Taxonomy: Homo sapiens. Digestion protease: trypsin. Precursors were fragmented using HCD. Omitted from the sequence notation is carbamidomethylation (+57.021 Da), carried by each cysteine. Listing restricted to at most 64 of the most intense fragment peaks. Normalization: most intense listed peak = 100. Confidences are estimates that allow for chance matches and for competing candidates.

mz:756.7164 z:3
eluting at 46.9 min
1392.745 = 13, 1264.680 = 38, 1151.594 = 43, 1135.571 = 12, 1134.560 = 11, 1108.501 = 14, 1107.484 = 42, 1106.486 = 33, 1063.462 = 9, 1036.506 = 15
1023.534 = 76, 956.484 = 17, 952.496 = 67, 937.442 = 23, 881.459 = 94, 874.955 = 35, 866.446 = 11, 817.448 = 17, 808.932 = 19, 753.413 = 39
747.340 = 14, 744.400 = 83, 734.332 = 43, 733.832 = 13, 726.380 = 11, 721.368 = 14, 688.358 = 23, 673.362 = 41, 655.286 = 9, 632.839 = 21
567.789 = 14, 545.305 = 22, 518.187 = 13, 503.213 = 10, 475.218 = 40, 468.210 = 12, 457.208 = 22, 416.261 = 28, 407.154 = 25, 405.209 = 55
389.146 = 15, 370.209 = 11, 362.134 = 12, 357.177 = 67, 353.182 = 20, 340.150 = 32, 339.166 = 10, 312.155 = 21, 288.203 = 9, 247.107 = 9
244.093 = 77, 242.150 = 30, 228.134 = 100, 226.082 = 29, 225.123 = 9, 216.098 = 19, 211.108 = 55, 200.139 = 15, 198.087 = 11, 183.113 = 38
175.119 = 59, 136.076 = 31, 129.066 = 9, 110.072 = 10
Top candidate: LNEYN[Deamidated]QLQLQAAHAQEQIR
Certainty: 90%
Other candidates: LNEYNQ[Deamidated]LQLQAAHAQEQIR - 10%
Formula: C97H154N30O33
Calculated monoisotopic mass: 2267.1295 Da
Bond coverage: 17 of 18
Order not shown by the fragments: L1-N2
Fragment assignments under the best match:
- b2, 228.134
- y7, 881.459
- y6, 744.400
- internal NE, 244.093
- y9, 1023.534
- b3, 357.177
- y8, 952.496
- y1, 175.119
- b2-NH3, 211.108
- y10, 1151.594
- y5, 673.362
- y13++, 753.413
- y11, 1264.680
- y15++, 874.955
- b3-NH3, 340.150
- imm(Y), 136.076
- internal QL, 242.150
- internal NE-H2O, 226.082
- y3, 416.261
- internal NEY, 407.154
- y12-NH3++, 688.358
- internal AQEQ, 457.208
- y4, 545.305
- y11++, 632.839
- y14-NH3++, 808.932
- internal NE-CO, 216.098
- y16++, 956.484
- y14++, 817.448
- a2, 200.139
- internal NEY-H2O, 389.146
- y10-NH3++, 567.789
- y12, 1392.745
- y10-NH3 isotope, 1135.571
- internal QLQ, 370.209
- y10-NH3, 1134.560
- y15-NH3++, 866.446
- b4-NH3, 503.213
- b3-H2O, 339.166
- imm(H), 110.072
- y2, 288.203